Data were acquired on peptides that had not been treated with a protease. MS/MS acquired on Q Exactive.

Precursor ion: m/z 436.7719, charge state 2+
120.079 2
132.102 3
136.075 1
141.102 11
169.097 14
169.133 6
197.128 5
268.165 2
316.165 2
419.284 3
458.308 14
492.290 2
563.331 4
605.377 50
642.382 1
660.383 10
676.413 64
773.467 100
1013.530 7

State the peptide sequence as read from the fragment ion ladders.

Converting the precursor at m/z 436.7719 (2+) to neutral mass gives 871.529 Da.

y ions in order from the C-terminus, measured from water plus a proton (19.018):
y1 132.102: +113.084 = L/I
y? 458.308: +326.206 = an unassigned stretch
y? 605.377: +147.069 = F
y? 676.413: +71.036 = A
y? 773.467: +97.054 = P
From the end of the y ladder to the whole peptide (MH+): 99.07 = V

In the b series, reading runs from the N-terminus and begins at a proton (1.007):
b2 197.128: +196.121 = a gap (could be P + V, in either order)
b3 268.165: +71.037 = A

Together the steps give VPAF(326.206 Da)L, with each open stretch written as its mass. Any L could be I.

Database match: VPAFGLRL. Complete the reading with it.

326.206 Da is GLR, whose residues add up to 326.207.
Whole peptide: calculated 871.528 Da, measured 871.529.

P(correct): 99%
Marked peaks: 120.079 -> imm. F | 132.102 -> y1 | 141.102 -> internal PA-28 | 169.097 -> internal PA | 169.133 -> a2 | 197.128 -> b2 | 268.165 -> b3 | 316.165 -> internal PAF | 458.308 -> y4 | 605.377 -> y5 | 676.413 -> y6 | 773.467 -> y7